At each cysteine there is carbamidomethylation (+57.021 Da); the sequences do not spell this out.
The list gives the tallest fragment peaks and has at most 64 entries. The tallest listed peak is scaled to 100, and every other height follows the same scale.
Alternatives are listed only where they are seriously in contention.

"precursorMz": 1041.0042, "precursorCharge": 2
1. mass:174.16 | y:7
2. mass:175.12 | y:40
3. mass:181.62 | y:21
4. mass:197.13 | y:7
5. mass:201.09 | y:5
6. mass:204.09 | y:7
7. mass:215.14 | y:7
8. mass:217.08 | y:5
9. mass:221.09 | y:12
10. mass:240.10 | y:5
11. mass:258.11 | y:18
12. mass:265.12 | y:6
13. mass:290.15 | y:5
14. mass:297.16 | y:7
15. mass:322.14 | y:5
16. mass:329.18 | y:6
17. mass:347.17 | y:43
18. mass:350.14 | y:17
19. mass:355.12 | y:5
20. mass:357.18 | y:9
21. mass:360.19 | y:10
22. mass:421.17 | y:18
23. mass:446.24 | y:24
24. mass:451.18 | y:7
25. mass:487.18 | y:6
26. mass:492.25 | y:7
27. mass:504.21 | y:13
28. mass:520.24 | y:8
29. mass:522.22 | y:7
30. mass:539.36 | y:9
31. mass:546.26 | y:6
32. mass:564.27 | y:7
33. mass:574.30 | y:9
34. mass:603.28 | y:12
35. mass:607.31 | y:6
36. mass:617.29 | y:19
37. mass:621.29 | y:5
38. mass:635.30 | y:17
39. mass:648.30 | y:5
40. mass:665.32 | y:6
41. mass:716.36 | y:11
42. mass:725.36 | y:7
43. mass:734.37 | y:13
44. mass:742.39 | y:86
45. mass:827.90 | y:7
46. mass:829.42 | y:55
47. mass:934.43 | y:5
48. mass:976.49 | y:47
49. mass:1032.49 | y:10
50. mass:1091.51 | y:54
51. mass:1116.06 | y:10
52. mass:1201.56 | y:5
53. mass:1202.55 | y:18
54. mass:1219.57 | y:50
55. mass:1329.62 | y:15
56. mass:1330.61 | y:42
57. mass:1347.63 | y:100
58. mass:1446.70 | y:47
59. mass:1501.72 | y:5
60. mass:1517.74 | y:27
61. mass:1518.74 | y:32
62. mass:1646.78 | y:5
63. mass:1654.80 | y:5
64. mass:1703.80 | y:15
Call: LTYGEAVQQDFSPAQVGDR
How sure: very strong, 99%
Formula: C90H137N25O32
Intensity explained: 86%
Bond coverage: 16 of 18
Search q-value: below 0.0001
Residues whose order the peaks leave open: L1-T2, P13-A14
Peak identities:
- 175.12: y1
- 197.13: b2-H2O
- 201.09: EA internal
- 215.14: b2
- 221.09: YG internal
- 240.10: GEA-H2O internal
- 258.11: GEA internal
- 265.12: TY internal
- 290.15: y2
- 297.16: PAQ internal
- 322.14: TYG internal
- 347.17: y3
- 350.14: YGE internal
- 357.18: GEAV internal
- 360.19: b3-H2O
- 421.17: YGEA internal
- 446.24: y4
- 451.18: TYGE internal
- 546.26: y10++
- 564.27: b5
- 574.30: y5
- 607.31: a6
- 617.29: b6-H2O
- 635.30: b6
- 665.32: y12-H2O++
- 716.36: b7-H2O
- 725.36: y7-NH3
- 734.37: b7
- 742.39: y7
- 829.42: y8
- 976.49: y9
- 1032.49: precursor-NH3++
- 1091.51: y10
- 1201.56: y11-H2O
- 1202.55: y11-NH3
- 1219.57: y11
- 1329.62: y12-H2O
- 1330.61: y12-NH3
- 1347.63: y12
- 1446.70: y13
- 1517.74: y14
- 1518.74: y14 M+1
- 1646.78: y15
- 1703.80: y16

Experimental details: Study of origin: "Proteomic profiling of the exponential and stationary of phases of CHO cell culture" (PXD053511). Sample species: Cricetulus griseus. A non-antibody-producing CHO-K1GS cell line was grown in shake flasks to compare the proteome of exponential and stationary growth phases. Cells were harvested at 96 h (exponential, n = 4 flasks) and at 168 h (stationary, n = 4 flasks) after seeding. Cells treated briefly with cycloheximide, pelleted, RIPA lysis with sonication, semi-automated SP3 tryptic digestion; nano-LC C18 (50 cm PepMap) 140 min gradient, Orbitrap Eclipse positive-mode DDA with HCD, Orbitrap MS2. Protease: trypsin. Mass spectrometer: Orbitrap Eclipse. Fragmentation method: HCD.